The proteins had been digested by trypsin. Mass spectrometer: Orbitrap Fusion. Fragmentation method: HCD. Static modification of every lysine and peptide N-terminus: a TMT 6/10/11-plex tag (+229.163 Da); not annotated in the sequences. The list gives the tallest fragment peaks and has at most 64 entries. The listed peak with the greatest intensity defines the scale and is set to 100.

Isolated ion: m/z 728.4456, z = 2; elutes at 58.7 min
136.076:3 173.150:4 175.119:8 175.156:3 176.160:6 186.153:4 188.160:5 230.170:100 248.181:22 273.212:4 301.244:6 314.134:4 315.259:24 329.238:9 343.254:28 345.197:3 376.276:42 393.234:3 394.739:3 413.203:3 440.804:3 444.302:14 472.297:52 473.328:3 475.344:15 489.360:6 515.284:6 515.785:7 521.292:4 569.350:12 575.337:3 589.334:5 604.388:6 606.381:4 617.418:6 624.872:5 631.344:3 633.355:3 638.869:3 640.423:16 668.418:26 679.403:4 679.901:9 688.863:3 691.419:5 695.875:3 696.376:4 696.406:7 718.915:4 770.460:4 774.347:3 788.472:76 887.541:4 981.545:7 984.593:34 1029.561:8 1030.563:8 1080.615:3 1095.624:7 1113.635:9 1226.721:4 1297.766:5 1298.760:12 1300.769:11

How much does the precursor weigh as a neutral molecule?
The neutral mass is 1454.877 Da, from (m/z − 1.00728) × 2.

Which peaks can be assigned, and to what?
376.276 [y1+]; 475.344 [y2+]; 604.388 [y3+]; 691.419 [y4+]; 788.472 [y5+]; 394.739 [y5++]; 887.541 [y6+]; 984.593 [y7+]; 1113.635 [y8+]; 343.254 [b1+]; 472.297 [b2+]; 569.350 [b3+]; 668.418 [b4+]; 981.545 [b7+]; 1080.615 [b8+]; 770.460 [y5-H2O+]; 1095.624 [y8-H2O+]; 315.259 [a1+]; 444.302 [a2+]; 640.423 [a4+]; 314.134 [PSE internal]; 413.203 [VPSE internal]; 230.170 [cleaved tag]

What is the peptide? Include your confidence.
1. IEPVPSEVK [99%]

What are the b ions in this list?
b1, b2, b3, b4, b7 and b8.

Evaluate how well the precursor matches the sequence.
m/z calculated: 728.4448. Resulting error: +1.1 ppm.

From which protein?
E3 ubiquitin-protein ligase msl-2 (msl-2, P50534), residues 488 to 496; it is shared, with other genes numbering 1.